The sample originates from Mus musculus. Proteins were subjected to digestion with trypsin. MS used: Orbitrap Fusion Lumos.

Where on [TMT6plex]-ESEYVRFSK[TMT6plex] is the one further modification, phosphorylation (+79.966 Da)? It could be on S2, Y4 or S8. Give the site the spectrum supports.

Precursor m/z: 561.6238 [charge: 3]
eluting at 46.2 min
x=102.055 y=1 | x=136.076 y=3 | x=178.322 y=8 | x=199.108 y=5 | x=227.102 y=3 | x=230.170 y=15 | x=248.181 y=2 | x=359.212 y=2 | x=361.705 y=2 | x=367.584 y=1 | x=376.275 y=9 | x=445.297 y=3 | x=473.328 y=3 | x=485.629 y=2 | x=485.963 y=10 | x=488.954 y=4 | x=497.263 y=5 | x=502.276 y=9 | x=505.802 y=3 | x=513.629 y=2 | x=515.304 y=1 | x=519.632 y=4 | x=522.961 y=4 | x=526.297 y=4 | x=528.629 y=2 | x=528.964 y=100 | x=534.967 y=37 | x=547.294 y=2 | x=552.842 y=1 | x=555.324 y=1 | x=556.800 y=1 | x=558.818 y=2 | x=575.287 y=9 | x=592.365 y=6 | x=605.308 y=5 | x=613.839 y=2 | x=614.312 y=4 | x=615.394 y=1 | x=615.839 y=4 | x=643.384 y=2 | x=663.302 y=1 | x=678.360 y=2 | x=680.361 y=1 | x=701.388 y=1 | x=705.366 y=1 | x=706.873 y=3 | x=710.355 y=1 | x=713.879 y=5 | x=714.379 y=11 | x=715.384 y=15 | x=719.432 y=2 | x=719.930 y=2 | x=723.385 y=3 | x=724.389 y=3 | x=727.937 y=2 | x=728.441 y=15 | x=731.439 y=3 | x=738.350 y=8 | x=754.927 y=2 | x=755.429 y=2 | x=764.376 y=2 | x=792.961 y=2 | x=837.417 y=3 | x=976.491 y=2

The residue carrying it is S8: [TMT6plex]-ESEYVRFS[Phospho]K[TMT6plex]. Ion(s) b6(2+) at 497.263, b4 at 738.350 and b5 at 837.417: match for S8, no match for Y4. Evidence: b6(2+) at 497.263, b3 at 575.287 and b4 at 738.350. Fits S8. Does not fit S2.

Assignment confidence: 99%
Ion assignments:
immonium E: 102.055
immonium Y: 136.076
intact tag: 230.170
b1: 359.212
y1: 376.275
y2-H3PO4: 445.297
b6(2+): 497.263
y6-H3PO4(2+): 505.802
precursor-H3PO4(3+): 528.964
a3: 547.294
b3: 575.287
y3-H3PO4: 592.365
b8-H3PO4(2+): 605.308
y8-H3PO4(2+): 613.839
a4: 710.355
b4: 738.350
b5: 837.417
b6-NH3: 976.491